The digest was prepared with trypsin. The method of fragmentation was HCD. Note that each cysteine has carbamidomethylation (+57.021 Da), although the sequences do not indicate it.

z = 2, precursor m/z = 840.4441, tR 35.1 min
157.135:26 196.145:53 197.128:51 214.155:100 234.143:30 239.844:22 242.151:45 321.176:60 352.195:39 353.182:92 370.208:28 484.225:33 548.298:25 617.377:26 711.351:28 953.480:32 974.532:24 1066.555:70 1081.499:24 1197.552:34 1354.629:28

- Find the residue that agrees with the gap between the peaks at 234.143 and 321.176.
  Observed difference: 87.033. Matching residue: serine (S). Residue mass: 87.032.

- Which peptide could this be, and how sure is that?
  QIQMLLNQYNISSK, probability 99%

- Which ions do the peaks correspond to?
  y2	234.143
y3	321.176
y5	548.298
y8	953.480
y9	1066.555
b2	242.151
b3	370.208
y12-NH3^2	711.351
b3-H2O	352.195
b3-NH3	353.182
b4-NH3	484.225
a2	214.155

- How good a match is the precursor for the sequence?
  The calculated value is m/z 840.4429, and the resulting error is +1.4 ppm.